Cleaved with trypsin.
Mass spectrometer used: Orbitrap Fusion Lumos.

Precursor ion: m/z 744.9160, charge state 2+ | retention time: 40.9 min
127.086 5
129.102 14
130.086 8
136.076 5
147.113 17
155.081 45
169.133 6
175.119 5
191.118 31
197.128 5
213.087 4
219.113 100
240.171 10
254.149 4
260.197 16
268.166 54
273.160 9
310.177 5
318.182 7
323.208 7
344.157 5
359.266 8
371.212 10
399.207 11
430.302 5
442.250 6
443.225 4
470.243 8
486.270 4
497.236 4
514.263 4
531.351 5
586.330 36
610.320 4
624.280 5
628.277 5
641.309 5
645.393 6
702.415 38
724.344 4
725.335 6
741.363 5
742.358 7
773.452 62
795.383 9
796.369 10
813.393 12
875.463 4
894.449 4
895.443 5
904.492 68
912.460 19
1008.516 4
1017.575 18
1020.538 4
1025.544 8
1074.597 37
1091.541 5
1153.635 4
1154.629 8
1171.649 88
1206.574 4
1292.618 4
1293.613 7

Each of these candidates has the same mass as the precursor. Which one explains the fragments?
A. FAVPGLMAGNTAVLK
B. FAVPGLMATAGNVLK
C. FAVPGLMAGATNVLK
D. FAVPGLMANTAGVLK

Answer: A (FAVPGLMAGNTAVLK). For the b and y ions, the match counts are 15 for A, 12 for B, 13 for C and 12 for D.

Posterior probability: 99%
Fragment matches: b2 = 219.113, y12 = 1171.649, y9 = 904.492, y8 = 773.452, internal AVP = 268.166, internal PG = 155.081, y7 = 702.415, y11 = 1074.597, y12++ = 586.330, a2 = 191.118, y10 = 1017.575, y1 = 147.113, y2 = 260.197, y1-H2O = 129.102, internal PGLM = 399.207, y1-NH3 = 130.086, y3 = 359.266, internal PGLMA = 470.243, y12-NH3 = 1154.629, b3 = 318.182, internal VP-CO = 169.133, y6 = 645.393, internal VP = 197.128, y4 = 430.302, y5 = 531.351, internal PG-CO = 127.086, internal AGNT = 344.157, y12-H2O = 1153.635, internal VPG = 254.149